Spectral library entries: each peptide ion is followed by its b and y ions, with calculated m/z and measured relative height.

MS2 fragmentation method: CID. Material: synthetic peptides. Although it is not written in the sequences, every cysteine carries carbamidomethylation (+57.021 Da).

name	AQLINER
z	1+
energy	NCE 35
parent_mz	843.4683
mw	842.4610
#m/z|intensità %|assegnazione
304.16|13.0|y2
313.19|100.0|b3
418.20|19.0|y3
426.27|23.0|b4
531.29|25.0|y4
540.31|7.0|b5
644.37|41.0|y5
669.36|37.0|b6
772.43|10.0|y6

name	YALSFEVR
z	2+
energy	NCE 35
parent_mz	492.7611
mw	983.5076
#m/z|intensità %|assegnazione
175.12|2.0|y1
235.11|68.0|b2
274.19|10.0|y2
275.65|2.0|y4++
348.19|23.0|b3
375.71|17.0|y6++
403.23|14.0|y3
435.22|14.0|b4
550.30|39.0|y4
582.29|4.0|b5
637.33|86.0|y5
711.33|3.0|b6
750.41|100.0|y6
810.40|3.0|b7
821.45|10.0|y7

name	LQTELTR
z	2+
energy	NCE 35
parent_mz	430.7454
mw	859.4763
#m/z|intensità %|assegnazione
175.12|2.0|y1
242.15|35.0|b2
276.17|3.0|y2
343.20|5.0|b3
374.20|6.0|y6++
389.25|5.0|y3
472.24|3.0|b4
518.29|10.0|y4
585.32|1.0|b5
619.34|100.0|y5
686.37|1.0|b6
747.40|2.0|y6

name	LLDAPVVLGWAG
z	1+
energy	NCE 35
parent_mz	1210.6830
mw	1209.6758
#m/z|intensità %|assegnazione
602.33|5.0|y6
609.36|2.0|b6
708.43|9.0|b7
798.45|15.0|y8
821.51|19.0|b8
869.49|3.0|y9
878.53|14.0|b9
984.51|2.0|y10
1064.61|100.0|b10
1135.65|81.0|b11